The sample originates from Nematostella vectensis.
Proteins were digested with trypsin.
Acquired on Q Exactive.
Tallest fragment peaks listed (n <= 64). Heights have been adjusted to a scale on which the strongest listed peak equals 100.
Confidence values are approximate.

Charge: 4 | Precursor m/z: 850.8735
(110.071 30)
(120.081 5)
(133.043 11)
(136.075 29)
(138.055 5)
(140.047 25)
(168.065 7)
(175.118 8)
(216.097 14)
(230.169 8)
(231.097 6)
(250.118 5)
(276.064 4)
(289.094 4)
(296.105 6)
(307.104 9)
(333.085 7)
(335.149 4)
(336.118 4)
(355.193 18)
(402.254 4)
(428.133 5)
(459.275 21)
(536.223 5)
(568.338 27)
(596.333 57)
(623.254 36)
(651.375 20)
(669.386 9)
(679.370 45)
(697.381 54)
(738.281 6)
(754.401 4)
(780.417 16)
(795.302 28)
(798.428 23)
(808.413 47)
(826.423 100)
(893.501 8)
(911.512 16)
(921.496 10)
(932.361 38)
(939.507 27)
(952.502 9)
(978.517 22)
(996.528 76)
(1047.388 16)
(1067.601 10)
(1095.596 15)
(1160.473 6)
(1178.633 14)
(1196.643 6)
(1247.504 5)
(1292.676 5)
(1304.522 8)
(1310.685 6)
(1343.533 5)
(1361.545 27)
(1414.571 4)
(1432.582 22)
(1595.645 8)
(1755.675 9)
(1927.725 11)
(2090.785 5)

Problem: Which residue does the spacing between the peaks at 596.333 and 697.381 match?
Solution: The match is threonine (T): gap 101.048, residue mass 101.048.

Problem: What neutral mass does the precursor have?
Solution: (m/z − 1.00728) × 4 = 3399.465 Da.

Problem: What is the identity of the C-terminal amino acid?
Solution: Arginine, symbol R.

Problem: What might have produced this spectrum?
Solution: [+229.1629]-ATGHTEIGVTNYGDC[+57.0215]YAGGSLDHGDSSNC[+57.0215]R
Probability: 99%

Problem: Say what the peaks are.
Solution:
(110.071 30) immonium H
(120.081 5) unassigned
(133.043 11) immonium C(cam)
(136.075 29) immonium Y
(138.055 5) unassigned
(140.047 25) unassigned
(168.065 7) unassigned
(175.118 8) y1
(216.097 14) TN internal
(230.169 8) cleaved tag
(231.097 6) TE internal
(250.118 5) unassigned
(276.064 4) DC[+57.0215] internal
(289.094 4) unassigned
(296.105 6) unassigned
(307.104 9) unassigned
(333.085 7) GDC[+57.0215] internal
(335.149 4) y2
(336.118 4) YGD internal
(355.193 18) unassigned
(402.254 4) b2
(428.133 5) unassigned
(459.275 21) b3
(536.223 5) y4
(568.338 27) a4
(596.333 57) b4
(623.254 36) y5
(651.375 20) unassigned
(669.386 9) a5
(679.370 45) b5-18
(697.381 54) b5
(738.281 6) y6
(754.401 4) unassigned
(780.417 16) unassigned
(795.302 28) y7
(798.428 23) a6
(808.413 47) b6-18
(826.423 100) b6
(893.501 8) unassigned
(911.512 16) a7
(921.496 10) b7-18
(932.361 38) y8
(939.507 27) b7
(952.502 9) unassigned
(978.517 22) b8-18
(996.528 76) b8
(1047.388 16) y9
(1067.601 10) a9
(1095.596 15) b9
(1160.473 6) y10
(1178.633 14) b10-18
(1196.643 6) b10
(1247.504 5) y11
(1292.676 5) b11-18
(1304.522 8) y12
(1310.685 6) b11
(1343.533 5) y13-18
(1361.545 27) y13
(1414.571 4) y14-18
(1432.582 22) y14
(1595.645 8) y15
(1755.675 9) y16
(1927.725 11) y18
(2090.785 5) y19

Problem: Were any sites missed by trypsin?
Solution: None.

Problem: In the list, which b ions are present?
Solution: b2, b3, b4, b5, b6, b7, b8, b9, b10 and b11.